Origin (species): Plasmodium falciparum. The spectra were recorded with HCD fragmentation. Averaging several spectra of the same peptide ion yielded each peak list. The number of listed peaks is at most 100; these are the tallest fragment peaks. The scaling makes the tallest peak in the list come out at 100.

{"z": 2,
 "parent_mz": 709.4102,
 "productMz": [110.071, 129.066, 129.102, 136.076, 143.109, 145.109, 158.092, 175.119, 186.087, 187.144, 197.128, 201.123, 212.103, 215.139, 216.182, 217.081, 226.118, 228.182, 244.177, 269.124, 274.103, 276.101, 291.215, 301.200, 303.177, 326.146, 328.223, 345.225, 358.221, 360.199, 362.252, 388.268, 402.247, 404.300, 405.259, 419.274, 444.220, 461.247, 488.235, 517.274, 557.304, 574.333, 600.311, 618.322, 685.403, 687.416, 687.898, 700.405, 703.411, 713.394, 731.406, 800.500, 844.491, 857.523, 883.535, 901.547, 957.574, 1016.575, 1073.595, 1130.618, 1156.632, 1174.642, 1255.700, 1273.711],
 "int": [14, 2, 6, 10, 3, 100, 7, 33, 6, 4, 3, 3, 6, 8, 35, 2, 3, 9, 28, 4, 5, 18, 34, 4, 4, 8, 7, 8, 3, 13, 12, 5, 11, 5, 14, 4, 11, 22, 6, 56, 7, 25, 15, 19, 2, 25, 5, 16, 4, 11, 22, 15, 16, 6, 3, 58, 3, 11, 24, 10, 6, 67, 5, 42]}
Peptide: (+144.10)-VTGDTLLLTGQR (99%)
Modifications: an iTRAQ 4-plex tag on the N-terminus
Elemental formula: C58[13C]3H108N17[15N]O20
Intensity explained: 74%
Annotated peaks:
- cleaved tag, 145.109
- y11, 1174.642
- y8, 901.547
- b4, 517.274
- a1, 216.182
- y1, 175.119
- b1, 244.177
- y6, 687.416
- y5, 574.333
- y10, 1073.595
- b6, 731.406
- y4, 461.247
- b5, 618.322
- b7, 844.491
- prec-H2O(2+), 700.405
- y7, 800.500
- b5-H2O, 600.311
- y3, 360.199
- b6-H2O, 713.394
- y4-NH3, 444.220
- b3, 402.247
- y9, 1016.575
- int. TL, 215.139
- b2, 345.225
- y1-NH3, 158.092
- y5-NH3, 557.304
- int. TLL, 328.223
- y11-H2O, 1156.632
- int. GQ, 186.087
- int. TGD, 274.103
- a6, 703.411
- int. TL-CO, 187.144
- y2, 303.177
- b8, 957.574
- int. TL-H2O, 197.128
- y8-H2O, 883.535
- int. DT, 217.081